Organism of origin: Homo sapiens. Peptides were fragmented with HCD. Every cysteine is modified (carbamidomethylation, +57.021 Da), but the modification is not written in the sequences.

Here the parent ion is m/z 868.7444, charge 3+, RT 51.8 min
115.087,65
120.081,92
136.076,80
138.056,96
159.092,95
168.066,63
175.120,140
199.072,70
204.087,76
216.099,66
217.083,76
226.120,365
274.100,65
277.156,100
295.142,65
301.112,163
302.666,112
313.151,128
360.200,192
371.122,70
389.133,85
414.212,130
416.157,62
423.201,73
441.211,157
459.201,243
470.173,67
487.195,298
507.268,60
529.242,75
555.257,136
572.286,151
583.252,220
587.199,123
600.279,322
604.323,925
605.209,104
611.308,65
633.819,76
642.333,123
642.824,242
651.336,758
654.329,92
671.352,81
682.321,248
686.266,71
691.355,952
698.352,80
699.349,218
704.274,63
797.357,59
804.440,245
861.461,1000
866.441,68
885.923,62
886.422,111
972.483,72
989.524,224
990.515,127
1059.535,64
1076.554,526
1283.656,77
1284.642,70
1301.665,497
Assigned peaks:
- y1, 175.12
- y3, 360.20
- y4, 507.27
- y5, 604.32
- y5++, 302.67
- y6, 691.36
- y7, 804.44
- y8, 861.46
- y9, 989.52
- y10, 1076.55
- y12, 1301.67
- y12++, 651.34
- b3, 301.11
- b4, 487.20
- b5, 600.28
- b6, 699.35
- y10-NH3, 1059.54
- y12-H2O, 1283.66
- y12-NH3, 1284.64
- y12-H2O++, 642.33
- y12-NH3++, 642.82
- b4-NH3, 470.17
- b5-NH3, 583.25
- b6-NH3, 682.32
- b7-NH3, 797.36
- a4, 459.20
- a5, 572.29
- a6, 671.35
- internal DT-H2O, 199.07
- internal QS, 216.10
- internal DT, 217.08
- internal PQ, 226.12
- internal PQS-H2O, 295.14
- internal PQS, 313.15
- internal DTGD, 389.13
- internal NWL, 414.21
- internal DNW, 416.16
- internal PQSQ, 441.21
- internal DNWL, 529.24
- F immonium, 120.08
- W immonium, 159.09
Suggested sequence: ADNWLVDTGDSEPQSQGLSPFGQR (confidence 99%)
Mods: none
Calculated mass: 2603.1888 Da
Mass error: +8.7 ppm
Explained intensity: 83%
Bond coverage: 14 of 23
Protein: Dipeptidase 1 (DPEP1, P16444)
Position in protein: 175-198
Species: Homo sapiens
Measured neutral mass: 2603.211 Da
Residues whose order the peaks leave open: A1-N3, D7-E12, P13-Q14, G22-Q23